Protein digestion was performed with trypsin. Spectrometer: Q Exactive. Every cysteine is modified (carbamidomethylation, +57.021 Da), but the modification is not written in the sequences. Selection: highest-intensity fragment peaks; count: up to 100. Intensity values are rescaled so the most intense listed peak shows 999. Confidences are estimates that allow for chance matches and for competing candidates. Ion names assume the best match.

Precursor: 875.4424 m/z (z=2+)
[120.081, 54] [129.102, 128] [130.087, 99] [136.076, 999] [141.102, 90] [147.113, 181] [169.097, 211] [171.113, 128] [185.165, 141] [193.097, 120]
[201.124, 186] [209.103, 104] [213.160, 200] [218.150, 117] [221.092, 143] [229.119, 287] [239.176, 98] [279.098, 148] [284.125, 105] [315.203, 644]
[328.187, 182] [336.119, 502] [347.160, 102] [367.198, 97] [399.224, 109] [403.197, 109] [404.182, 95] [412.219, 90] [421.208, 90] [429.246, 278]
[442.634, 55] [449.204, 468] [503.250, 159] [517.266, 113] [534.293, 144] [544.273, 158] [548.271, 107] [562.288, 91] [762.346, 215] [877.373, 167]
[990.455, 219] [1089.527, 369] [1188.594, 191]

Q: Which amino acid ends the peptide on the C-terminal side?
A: Lysine (K)

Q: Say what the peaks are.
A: 136.076 immonium Y | 315.203 y3 | 336.119 int(GYD) | 449.204 b4 | 1089.527 y10 | 229.119 int(DL) | 429.246 y4 | 990.455 y9 | 762.346 y7 | 169.097 int(PA) | 213.160 int(LV) | 1188.594 y11 | 201.124 y2-NH3 | 328.187 int(DLV) | 147.113 y1 | 877.373 y8 | 544.273 y5 | 279.098 int(YD) | 534.293 a5 | 221.092 int(GY) | 185.165 int(LV-CO) | 129.102 y1-H2O | 171.113 b2 | 193.097 int(GY-CO) | 218.150 y2 | 130.087 y1-NH3 | 562.288 b5 | 421.208 a4 | 141.102 int(PA-CO) | 412.219 y4-NH3

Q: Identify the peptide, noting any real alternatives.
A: LGYDLVVLDSMDNPAK (confident, 99%)